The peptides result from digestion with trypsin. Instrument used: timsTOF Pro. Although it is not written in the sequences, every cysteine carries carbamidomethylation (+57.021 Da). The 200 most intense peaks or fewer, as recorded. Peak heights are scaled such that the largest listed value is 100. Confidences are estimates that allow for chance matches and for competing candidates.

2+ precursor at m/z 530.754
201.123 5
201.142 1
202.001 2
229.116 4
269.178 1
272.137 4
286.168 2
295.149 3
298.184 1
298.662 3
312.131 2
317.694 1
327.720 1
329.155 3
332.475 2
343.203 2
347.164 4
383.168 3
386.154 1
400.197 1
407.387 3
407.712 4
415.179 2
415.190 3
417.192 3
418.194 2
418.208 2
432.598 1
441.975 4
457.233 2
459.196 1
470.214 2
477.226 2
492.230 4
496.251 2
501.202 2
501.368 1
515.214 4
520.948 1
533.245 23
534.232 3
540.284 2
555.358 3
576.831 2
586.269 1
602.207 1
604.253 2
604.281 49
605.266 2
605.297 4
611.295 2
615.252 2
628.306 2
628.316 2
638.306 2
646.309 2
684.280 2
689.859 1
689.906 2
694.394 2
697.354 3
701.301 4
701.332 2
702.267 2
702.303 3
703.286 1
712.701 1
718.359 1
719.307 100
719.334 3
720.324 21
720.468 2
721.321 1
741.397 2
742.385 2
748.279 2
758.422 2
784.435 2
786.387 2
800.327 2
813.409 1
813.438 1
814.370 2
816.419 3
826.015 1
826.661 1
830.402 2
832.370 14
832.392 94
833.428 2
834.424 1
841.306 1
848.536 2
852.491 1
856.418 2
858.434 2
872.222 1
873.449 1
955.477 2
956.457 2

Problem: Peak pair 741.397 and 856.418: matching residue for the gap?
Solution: Between the peaks lies a gap of 115.021, matching aspartate (D), for which the residue mass is 115.027.

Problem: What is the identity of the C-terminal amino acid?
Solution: That is tryptophan (W).

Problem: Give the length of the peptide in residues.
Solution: Peptide length = 9 residues.

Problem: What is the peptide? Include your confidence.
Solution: DILDAGRDW - near certain

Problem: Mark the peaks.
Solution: y4 533.245, y5 604.281, y6 719.307, y7 832.392, b2 229.116, b4 457.233, b7 741.397, b8 856.418, y3-NH3 459.196, y5-H2O 586.269, y6-H2O 701.301, y7-H2O 814.370, a2 201.123, int(RD) 272.137, int(GRD) 329.155, y6-H2O M+1 702.303